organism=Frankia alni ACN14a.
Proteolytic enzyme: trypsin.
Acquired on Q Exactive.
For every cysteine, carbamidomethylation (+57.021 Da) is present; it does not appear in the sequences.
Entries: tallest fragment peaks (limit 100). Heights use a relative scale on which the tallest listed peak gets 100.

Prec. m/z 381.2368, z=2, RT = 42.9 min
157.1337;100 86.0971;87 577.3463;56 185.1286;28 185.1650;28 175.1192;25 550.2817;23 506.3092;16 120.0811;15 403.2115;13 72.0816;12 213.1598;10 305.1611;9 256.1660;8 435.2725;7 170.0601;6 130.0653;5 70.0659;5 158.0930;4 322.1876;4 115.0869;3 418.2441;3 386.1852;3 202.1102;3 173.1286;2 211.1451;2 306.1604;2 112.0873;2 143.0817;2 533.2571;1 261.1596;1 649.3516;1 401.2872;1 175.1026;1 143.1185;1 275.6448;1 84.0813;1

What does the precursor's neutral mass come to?
It is 760.459 Da, since (m/z − 1.00728) × 2 gives that value.

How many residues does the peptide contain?
Length: 7 residues.

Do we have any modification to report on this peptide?
Modifications to report: none.

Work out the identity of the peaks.
y1 175.1192
y2 322.1876
y3 435.2725
y4 506.3092
y5 577.3463
b2 185.1286
b3 256.1660
y1-NH3 158.0930
y2-NH3 305.1611
y3-NH3 418.2441
a2 157.1337
internal-AA-CO 115.0869
internal-AA 143.0817
internal-LF 261.1596
immonium L/I 86.0971
immonium R-NH3 112.0873
immonium F 120.0811

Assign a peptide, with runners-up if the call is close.
AIAALFR
Reliability: 99%
Not ruled out: -

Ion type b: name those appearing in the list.
b2 and b3.

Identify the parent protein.
Uncharacterized protein (FRAAL0890, Q0RSA8), residues 951 to 957.

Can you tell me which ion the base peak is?
The ion at m/z 157.1337 is a2, corresponding to the first 2 residues (AI), charge 1+, minus CO.

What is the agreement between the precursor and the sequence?
The theoretical m/z is 381.2371, which gives an error of -0.7 ppm.